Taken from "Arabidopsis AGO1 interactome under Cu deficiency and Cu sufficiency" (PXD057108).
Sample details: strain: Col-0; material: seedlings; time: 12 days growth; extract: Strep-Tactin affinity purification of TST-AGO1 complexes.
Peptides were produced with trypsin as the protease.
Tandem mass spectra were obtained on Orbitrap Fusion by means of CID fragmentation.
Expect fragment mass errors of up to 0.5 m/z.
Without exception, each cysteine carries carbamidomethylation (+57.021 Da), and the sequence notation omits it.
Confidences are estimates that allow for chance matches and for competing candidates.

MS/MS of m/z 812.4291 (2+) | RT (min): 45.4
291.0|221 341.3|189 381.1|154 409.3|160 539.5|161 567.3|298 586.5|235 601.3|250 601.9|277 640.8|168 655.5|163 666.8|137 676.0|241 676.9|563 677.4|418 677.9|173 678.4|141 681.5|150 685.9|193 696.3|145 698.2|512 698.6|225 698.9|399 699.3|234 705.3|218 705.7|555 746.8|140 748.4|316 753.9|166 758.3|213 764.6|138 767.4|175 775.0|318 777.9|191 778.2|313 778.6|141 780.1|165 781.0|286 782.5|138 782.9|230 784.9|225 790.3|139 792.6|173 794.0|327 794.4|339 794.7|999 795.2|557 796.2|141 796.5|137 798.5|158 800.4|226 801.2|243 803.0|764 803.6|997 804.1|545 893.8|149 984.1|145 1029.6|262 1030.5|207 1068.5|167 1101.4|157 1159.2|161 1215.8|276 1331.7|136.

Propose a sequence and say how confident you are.
TLGHDASENILQAVR (99%)

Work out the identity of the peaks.
409.3 is b4 | 567.3 is a6 | 586.5 is y5 | 676.9 is y12 2+ | 681.5 is y6-H2O | 705.7 is y13 2+ | 796.5 is y7-NH3 | 803.6 is parent-H2O 2+ | 1029.6 is y9 | 1030.5 is y9 isotope | 1215.8 is y11